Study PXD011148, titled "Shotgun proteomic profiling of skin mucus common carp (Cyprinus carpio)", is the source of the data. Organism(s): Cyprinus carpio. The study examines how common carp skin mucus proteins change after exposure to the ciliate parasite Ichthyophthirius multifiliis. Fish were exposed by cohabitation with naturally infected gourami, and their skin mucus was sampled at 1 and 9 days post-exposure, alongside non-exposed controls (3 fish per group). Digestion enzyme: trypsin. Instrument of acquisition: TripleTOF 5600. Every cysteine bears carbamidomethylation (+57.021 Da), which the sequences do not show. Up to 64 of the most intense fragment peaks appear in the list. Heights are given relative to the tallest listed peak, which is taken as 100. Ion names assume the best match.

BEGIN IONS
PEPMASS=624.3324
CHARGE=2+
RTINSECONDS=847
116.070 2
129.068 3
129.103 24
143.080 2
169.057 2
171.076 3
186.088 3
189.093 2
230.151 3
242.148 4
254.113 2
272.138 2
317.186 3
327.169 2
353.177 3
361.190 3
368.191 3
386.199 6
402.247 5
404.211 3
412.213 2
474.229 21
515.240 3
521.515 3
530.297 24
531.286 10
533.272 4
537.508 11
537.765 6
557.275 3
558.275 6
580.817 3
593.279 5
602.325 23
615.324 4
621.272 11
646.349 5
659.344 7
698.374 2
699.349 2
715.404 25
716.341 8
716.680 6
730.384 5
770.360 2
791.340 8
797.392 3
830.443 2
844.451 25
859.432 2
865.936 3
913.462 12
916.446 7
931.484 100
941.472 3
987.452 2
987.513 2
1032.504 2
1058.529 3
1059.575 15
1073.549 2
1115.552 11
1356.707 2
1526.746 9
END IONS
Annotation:
  171.076 b2-H2O
  230.151 TK internal
  272.138 y2-NH3
  317.186 b3
  386.199 b4-H2O
  402.247 y3
  404.211 b4
  515.240 b5-H2O
  530.297 y9^2
  531.286 y4
  580.817 y10^2
  602.325 y5
  615.324 p-H2O^2
  646.349 b6
  698.374 y6-NH3
  715.404 y6
  844.451 y7
  913.462 y8-H2O
  931.484 y8
  1059.575 y9
  1073.549 b10
Peptide call: STKSEIAELNR, high, 99%
Calculated mass: 1246.6517 Da; Precursor mass error: -1.2 ppm; Share of listed intensity explained: 56%; Cleavages seen: 9 of 10; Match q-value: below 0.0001; Neutral mass: 1246.650 Da